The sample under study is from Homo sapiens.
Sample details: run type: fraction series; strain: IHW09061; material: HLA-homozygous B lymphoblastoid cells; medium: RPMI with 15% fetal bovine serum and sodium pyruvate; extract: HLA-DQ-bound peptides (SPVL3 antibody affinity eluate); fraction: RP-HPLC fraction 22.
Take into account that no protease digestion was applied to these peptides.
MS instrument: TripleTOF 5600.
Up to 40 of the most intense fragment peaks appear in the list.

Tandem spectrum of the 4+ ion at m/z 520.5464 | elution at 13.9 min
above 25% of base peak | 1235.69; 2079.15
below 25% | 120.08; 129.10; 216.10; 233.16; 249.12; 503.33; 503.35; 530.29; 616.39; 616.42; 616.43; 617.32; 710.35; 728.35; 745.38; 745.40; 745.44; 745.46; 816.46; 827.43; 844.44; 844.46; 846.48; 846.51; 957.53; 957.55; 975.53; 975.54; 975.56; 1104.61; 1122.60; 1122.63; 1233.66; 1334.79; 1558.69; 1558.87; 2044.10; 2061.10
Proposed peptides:
1. KKSGESQVLFETEISRKL (99%)
Mods: none; Elemental formula: C91H155N25O30; Calculated mass: 2078.1372 Da; Precursor error: +9.3 ppm; From protein: Heat shock 70 kDa protein 13 (HSPA13, P48723); Location: 352-369; Residues the ladder does not order: S3-E5, S15-L18
Peak annotations:
503.33 y4
616.42 y5
745.46 y6
846.51 y7
975.54 y8
1122.60 y9
1235.69 y10
1334.79 y11
129.10 b2(2+)
530.29 b5
617.32 b6
745.38 b7
249.12 b7(3+)
844.46 b8
957.53 b9
1104.61 b10
1233.66 b11
728.35 b7-NH3
827.43 b8-NH3
1558.87 b14-H2O
816.46 a8
2079.15 precursor
216.10 int(SQ)
120.08 immonium F